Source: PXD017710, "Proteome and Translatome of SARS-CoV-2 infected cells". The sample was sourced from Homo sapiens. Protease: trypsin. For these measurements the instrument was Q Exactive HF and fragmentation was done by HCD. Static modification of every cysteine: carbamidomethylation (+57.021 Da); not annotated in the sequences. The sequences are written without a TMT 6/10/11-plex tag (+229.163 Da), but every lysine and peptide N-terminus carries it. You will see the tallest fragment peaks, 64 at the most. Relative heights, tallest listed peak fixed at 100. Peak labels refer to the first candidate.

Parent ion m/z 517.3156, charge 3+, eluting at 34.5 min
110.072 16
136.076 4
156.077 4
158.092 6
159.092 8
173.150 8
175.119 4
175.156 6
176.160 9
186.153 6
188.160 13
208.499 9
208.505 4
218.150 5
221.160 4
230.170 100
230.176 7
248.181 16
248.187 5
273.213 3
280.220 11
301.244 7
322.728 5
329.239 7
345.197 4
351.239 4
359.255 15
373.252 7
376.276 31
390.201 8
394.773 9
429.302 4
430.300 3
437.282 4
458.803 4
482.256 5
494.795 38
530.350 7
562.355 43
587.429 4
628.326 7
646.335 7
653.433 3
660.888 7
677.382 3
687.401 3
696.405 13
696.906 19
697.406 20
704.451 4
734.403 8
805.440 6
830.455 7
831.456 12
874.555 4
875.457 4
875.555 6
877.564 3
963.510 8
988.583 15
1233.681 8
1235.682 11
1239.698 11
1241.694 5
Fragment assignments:
- immonium W, 159.092
- intact tag, 230.170
- b2(2+), 322.728
- b3(2+), 373.252
- y1, 376.276
- b5(2+), 437.282
- y7(2+), 482.256
- b6(2+), 494.795
- y2, 562.355
- b1, 587.429
- y3, 677.382
- y4, 734.403
- y5, 805.440
- y7, 963.510
- b6, 988.583
Possible sequences: {"KGTAGDWK": "secure"}
Calculated monoisotopic mass: 1548.9233 Da; Bond coverage: 7 of 7; Protein's organism: Homo sapiens; Residues the ladder does not order: none